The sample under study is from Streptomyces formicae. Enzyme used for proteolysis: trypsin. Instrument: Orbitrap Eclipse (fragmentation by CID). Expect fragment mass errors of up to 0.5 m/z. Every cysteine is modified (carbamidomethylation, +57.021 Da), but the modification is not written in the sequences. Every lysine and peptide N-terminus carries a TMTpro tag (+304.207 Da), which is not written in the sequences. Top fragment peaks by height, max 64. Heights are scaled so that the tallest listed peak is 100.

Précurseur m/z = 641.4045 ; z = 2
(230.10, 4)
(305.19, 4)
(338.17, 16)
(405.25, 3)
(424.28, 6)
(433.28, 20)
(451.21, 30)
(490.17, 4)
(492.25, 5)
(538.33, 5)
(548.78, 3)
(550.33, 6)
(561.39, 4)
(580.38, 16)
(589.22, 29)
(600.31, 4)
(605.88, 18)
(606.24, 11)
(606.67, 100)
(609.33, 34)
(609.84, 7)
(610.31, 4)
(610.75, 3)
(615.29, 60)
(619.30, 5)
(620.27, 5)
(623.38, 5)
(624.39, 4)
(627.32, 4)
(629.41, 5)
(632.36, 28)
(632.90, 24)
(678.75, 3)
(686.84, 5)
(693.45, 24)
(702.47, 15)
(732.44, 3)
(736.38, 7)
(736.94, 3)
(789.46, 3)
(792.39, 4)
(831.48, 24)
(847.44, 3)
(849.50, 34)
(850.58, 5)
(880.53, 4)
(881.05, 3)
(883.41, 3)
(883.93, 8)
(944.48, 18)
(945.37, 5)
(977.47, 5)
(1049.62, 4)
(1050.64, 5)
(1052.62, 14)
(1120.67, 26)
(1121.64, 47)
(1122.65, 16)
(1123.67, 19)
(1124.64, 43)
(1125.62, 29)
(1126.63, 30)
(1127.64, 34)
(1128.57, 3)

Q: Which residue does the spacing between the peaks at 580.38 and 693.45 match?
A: Gap 113.07: leucine or isoleucine (L/I), residue mass 113.08.

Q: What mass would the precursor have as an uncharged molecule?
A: The m/z less the proton mass (1.00728), all multiplied by 2, is 1280.794 Da.

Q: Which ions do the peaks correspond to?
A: {"451.21": "y1", "580.38": "y2", "693.45": "y3", "849.50": "y5", "433.28": "b2", "490.17": "b3", "589.22": "b4", "702.47": "b5", "831.48": "b6", "405.25": "a2", "561.39": "a4", "632.36": "prec-H2O++", "850.58": "y5 isotope"}

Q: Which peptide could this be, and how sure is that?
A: AGGVIEK
Assignment confidence: high

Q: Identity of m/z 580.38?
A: The peak at m/z 580.38 is the ion y2, which here means the last 2 residues (EK), charge 1+.